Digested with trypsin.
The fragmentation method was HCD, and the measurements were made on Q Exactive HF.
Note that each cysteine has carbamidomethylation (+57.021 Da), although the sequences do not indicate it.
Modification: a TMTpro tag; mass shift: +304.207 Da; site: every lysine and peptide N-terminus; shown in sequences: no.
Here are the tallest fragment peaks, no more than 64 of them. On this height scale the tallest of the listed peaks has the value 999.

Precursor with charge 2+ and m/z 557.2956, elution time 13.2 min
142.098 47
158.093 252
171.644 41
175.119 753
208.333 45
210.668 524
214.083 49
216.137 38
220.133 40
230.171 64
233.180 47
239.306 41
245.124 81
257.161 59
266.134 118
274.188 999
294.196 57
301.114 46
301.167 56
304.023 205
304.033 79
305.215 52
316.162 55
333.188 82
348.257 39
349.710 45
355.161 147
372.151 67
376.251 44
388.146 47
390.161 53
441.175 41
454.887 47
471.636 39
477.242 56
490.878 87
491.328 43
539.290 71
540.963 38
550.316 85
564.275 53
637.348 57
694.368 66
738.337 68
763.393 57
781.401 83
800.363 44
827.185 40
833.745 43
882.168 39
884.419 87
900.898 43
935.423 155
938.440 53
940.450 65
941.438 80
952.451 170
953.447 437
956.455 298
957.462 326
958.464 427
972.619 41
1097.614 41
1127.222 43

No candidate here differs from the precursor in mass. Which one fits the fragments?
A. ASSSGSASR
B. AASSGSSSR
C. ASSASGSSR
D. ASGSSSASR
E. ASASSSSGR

A - ASSSGSASR.

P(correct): 99%
Fragment matches:
158.093: y1-NH3
175.119: y1
245.124: y2-NH3
305.215: tag ion
316.162: y3-NH3
333.188: y3
348.257: a1
376.251: b1
477.242: y5
550.316: b3
564.275: y6
637.348: b4
694.368: b5
738.337: y8
763.393: b6-H2O
781.401: b6